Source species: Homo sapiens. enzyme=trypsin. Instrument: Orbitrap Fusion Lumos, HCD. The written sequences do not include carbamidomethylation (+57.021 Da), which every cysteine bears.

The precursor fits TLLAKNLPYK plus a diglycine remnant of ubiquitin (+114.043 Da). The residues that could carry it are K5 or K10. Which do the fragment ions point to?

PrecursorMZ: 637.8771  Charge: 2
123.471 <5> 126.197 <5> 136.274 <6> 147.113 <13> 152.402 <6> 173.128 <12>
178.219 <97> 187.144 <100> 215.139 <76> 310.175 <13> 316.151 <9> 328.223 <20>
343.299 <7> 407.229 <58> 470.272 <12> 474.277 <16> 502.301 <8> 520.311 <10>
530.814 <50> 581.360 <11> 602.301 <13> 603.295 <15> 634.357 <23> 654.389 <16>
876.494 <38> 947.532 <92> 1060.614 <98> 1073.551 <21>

Agreement with y1 at 147.113, y2 at 310.175 and y3 at 407.229 is found for K5 but not for K10. The site is K5: TLLAK[GG]NLPYK.

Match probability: 99%
What each peak is:
| m/z | ion |
|---|---|
| 147.113 | y1 |
| 310.175 | y2 |
| 407.229 | y3 |
| 520.311 | y4 |
| 634.357 | y5 |
| 876.494 | y6 |
| 947.532 | y7 |
| 1060.614 | y8 |
| 530.814 | y8++ |
| 215.139 | b2 |
| 328.223 | b3 |
| 502.301 | y4-H2O |
| 187.144 | a2 |
| 470.272 | internal-K[GG]NL |